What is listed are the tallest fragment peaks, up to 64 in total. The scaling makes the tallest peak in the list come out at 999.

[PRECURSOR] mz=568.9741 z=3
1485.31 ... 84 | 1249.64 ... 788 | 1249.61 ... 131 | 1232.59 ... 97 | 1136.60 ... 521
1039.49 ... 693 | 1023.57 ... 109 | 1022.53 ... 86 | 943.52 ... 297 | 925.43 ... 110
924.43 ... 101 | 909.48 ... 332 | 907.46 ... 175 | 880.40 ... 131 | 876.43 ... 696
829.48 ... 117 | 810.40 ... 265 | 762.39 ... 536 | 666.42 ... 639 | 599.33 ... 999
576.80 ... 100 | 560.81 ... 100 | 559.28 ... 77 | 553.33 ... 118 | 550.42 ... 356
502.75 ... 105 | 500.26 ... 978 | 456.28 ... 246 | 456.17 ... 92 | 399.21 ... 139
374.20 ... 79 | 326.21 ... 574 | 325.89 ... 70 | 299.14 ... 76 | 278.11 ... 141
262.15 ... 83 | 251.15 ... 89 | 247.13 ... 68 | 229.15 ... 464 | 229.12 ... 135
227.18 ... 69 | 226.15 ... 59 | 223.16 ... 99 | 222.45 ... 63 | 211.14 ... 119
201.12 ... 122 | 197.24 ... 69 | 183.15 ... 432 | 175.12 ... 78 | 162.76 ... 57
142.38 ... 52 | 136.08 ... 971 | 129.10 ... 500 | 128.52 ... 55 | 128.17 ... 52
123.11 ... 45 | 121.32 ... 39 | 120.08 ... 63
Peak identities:
175.12: y1 +R
262.15: y2 +S
399.21: y3 +H
500.26: y4 +T
599.33: y5 +V
762.39: y6 +Y
876.43: y7 +N
1039.49: y8 +Y
576.80: y9(2+) +I
1249.64: y10 +P
456.28: b4
553.33: b5 +P
666.42: b6 +I
829.48: b7 +Y
943.52: b8 +N
1232.59: y10-NH3
211.14: b2-NH3
201.12: VT internal
229.12: VE internal
278.11: YN internal
136.08: Imm-Y
First choice: KVEVPIYNYVTHSR
Assignment confidence: very strong, 99%
Runners-up: none in contention
PTMs: none
Elemental formula: C78H121N21O22
Calculated monoisotopic mass: 1703.8995 Da
Precursor error: +0.6 ppm
Intensity explained: 58%
Bond coverage: 10 of 13
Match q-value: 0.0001
Precursor neutral mass: 1703.900 Da

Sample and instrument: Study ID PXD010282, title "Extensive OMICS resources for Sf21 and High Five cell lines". Organisms in this study: Spodoptera frugiperda and Trichoplusia ni. Protein cleavage by trypsin. Where isotope peaks gave a fragment's charge, it was converted to its singly charged m/z.